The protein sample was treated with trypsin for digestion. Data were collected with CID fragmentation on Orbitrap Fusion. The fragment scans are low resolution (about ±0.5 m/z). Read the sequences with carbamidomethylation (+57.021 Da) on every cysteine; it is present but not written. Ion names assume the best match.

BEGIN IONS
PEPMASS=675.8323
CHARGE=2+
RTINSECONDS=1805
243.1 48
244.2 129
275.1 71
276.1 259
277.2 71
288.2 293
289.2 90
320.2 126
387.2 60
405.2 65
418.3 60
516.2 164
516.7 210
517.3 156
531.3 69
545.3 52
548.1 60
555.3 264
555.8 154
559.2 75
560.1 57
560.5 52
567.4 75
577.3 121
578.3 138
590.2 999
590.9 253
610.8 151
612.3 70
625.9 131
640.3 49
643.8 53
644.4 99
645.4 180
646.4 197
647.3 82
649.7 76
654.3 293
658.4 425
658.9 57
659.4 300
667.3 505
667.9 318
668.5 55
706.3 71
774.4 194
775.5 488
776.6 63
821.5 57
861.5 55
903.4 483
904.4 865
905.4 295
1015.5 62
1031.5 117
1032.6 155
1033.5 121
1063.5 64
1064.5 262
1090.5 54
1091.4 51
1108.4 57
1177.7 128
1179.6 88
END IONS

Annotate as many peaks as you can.
288.2,y2
531.3,y4
645.4,y5
774.4,y6
903.4,y7
1031.5,y8
516.2,y8(2+)
590.2,y9(2+)
320.2,b3
577.3,b5
706.3,b6
1063.5,b9
559.2,b5-H2O

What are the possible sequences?
TAFKEENNELR
ID confidence: 99%

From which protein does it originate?
AP-1 complex subunit gamma (AB1Y20_000295, A0AB34K4Y2), residues 34 to 44.